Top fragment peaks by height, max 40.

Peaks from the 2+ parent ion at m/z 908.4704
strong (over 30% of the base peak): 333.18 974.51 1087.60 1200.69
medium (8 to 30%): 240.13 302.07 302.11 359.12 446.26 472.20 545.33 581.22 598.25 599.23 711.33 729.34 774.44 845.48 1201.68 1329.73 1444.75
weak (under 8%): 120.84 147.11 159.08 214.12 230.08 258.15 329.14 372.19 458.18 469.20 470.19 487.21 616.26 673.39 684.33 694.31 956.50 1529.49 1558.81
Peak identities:
147.11: y1 +K
333.18: y3 +GE
446.26: y4 +I
545.33: y5 +V
673.39: y6 +Q
774.44: y7 +T
845.48: y8 +A
974.51: y9 +E
1087.60: y10 +I
1200.69: y11 +I
1329.73: y12 +E
1444.75: y13 +D
1558.81: y14 +N
159.08: b2 +GT
258.15: b3 +V
372.19: b4 +N
487.21: b5 +D
616.26: b6 +E
729.34: b7 +I
956.50: y9-H2O
240.13: b3-H2O
469.20: b5-H2O
470.19: b5-NH3
598.25: b6-H2O
599.23: b6-NH3
711.33: b7-H2O
214.12: int. VN
230.08: int. ND
329.14: int. VND
359.12: int. NDE
472.20: int. NDEI
Peptide call: GTVNDEIIEATQVIGEK
Probability correct: 0.99
Modified residues: none | Chemical formula: C77H130N20O30 | Theoretical neutral mass: 1814.9262 Da | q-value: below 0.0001 | Species: Liquorilactobacillus hordei

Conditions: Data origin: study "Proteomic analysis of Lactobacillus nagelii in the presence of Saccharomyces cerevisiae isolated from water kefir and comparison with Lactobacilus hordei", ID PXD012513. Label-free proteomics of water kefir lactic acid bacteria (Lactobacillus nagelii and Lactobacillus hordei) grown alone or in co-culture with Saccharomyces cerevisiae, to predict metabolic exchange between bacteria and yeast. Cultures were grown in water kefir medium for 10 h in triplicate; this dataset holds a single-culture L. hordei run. Sample conditions: organism: Liquorilactobacillus hordei; strain: TMW 1.1822; material: whole culture cells; treatment: none (single culture); time: 10 hour; medium: water kefir medium. Protein digestion was performed with trypsin. Instrument used: Q Exactive HF. Fragmentation used: HCD.